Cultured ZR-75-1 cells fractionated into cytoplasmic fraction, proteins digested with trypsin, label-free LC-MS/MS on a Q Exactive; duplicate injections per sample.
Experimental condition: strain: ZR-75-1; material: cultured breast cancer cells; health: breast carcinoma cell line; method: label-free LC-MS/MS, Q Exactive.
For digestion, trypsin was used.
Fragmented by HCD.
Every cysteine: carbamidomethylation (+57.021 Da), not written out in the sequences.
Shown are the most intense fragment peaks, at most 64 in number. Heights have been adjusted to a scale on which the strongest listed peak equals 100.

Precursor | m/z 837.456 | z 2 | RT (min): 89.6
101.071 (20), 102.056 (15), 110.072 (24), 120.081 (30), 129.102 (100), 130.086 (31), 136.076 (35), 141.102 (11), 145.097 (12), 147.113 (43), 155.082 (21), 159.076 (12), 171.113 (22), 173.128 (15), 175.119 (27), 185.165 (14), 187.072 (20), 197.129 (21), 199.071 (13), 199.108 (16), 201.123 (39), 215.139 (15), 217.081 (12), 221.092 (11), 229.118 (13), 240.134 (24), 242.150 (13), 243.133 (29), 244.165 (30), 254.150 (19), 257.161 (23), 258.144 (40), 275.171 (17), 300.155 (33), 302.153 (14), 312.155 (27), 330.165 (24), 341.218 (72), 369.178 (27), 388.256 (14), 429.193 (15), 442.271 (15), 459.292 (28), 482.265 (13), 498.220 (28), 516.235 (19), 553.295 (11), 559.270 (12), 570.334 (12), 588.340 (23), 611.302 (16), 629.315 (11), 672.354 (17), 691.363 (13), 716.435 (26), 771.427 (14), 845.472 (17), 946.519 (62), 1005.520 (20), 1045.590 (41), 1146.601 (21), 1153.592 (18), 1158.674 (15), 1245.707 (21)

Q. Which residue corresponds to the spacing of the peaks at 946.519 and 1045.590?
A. They sit 99.071 apart, and that matches valine (V) (residue mass 99.068).

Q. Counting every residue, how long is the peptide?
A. Residue count: 15.

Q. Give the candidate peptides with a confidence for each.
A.
1. ADIESLVTEKEALQK (prob. 0.99)

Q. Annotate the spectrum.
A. immonium Q = 101.071; immonium E = 102.056; y1-H2O = 129.102; y1-NH3 = 130.086; y1 = 147.113; a2 = 159.076; b2 = 187.072; y2-H2O = 257.161; y2-NH3 = 258.144; y2 = 275.171; b3 = 300.155; int. IES-H2O = 312.155; int. IES = 330.165; y3 = 388.256; b4 = 429.193; y4-NH3 = 442.271; y4 = 459.292; b5-H2O = 498.220; b5 = 516.235; y5 = 588.340; b6-H2O = 611.302; b6 = 629.315; b13-H2O^2 = 691.363; y6 = 716.435; y7 = 845.472; y8 = 946.519; y9 = 1045.590; y10 = 1158.674; y11 = 1245.707

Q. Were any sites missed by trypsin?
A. Missed cleavage count: 1; located after K10.

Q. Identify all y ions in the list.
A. y1, y2, y3, y4, y5, y6, y7, y8, y9, y10 and y11.